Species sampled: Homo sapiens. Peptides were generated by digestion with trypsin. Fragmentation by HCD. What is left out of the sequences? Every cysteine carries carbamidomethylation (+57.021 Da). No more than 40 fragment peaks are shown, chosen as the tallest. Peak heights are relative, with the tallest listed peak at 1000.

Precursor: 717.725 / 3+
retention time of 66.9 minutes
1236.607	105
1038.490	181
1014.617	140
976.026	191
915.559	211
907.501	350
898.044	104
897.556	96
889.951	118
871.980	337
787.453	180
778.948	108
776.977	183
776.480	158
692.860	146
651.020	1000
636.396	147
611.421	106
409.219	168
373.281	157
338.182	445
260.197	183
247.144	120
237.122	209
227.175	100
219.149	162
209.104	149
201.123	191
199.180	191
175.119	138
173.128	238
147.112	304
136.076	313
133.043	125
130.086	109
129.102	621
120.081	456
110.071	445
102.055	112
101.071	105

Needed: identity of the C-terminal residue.
Lysine (K).

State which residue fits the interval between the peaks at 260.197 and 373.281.
The gap is 113.084, which matches leucine or isoleucine (L/I), residue mass 113.084.

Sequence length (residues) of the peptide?
The peptide has 21 residues.

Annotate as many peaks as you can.
147.112 is y1, 260.197 is y2, 373.281 is y3, 787.453 is y7, 915.559 is y8, 1014.617 is y9, 778.948 is y15^2, 871.980 is y17^2, 907.501 is y18^2, 976.026 is y19^2, 651.020 is y19^3, 201.123 is b2, 338.182 is b3, 409.219 is b4, 1038.490 is b11, 1236.607 is b13, 889.951 is b18^2, 129.102 is y1-18, 130.086 is y1-17, 173.128 is a2, 199.180 is int IL-28, 209.104 is int HA, 227.175 is int IL, 102.055 is immonium E, 110.071 is immonium H

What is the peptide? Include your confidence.
TVHAGEVGSAEVVKEAVDILK, 0.99